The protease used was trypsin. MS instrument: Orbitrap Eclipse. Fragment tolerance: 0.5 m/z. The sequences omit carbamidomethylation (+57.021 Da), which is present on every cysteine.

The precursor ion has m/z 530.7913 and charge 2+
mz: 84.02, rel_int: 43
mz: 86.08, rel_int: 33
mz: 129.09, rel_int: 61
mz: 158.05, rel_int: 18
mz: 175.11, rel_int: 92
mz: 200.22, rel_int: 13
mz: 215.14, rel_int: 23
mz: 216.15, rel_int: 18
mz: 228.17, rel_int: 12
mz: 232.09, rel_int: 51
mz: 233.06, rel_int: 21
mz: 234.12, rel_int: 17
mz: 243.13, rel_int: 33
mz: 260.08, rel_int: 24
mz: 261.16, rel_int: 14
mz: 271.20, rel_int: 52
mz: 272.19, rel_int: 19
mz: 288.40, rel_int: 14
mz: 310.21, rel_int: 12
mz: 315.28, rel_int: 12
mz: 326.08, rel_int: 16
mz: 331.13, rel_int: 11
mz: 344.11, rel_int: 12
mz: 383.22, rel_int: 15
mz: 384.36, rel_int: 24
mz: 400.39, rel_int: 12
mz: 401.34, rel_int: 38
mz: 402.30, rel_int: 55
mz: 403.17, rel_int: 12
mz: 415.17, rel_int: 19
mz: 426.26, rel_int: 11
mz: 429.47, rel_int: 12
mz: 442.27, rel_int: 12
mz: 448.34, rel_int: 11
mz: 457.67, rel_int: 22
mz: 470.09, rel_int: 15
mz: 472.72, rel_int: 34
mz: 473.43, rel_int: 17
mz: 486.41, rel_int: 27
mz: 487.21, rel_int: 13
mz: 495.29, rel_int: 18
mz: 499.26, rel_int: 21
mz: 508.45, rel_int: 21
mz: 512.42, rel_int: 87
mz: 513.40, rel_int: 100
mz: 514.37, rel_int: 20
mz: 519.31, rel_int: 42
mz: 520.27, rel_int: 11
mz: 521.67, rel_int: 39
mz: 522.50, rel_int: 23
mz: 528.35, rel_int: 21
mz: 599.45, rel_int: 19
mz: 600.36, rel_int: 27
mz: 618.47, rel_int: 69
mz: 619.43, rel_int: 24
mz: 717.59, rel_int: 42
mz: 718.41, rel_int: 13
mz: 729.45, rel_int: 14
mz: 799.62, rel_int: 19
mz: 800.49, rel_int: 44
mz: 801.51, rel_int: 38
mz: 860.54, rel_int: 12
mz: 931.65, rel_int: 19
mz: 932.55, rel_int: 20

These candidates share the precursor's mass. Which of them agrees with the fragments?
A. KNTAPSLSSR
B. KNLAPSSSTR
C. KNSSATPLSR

A - KNTAPSLSSR. b and y ions matched to peaks: 10 for A, 3 for B and 7 for C.

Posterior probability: 95%
Assignments: L/I immonium at 86.08; y1-NH3 at 158.05; y1 at 175.11; a2 at 215.14; b2 at 243.13; y3-H2O at 331.13; b3 at 344.11; b4 at 415.17; b5-NH3 at 495.29; b5 at 512.42; parent-H2O²⁺ at 521.67; b6 at 599.45; y7 at 717.59; y7+i at 718.41; b8 at 799.62; y9 at 932.55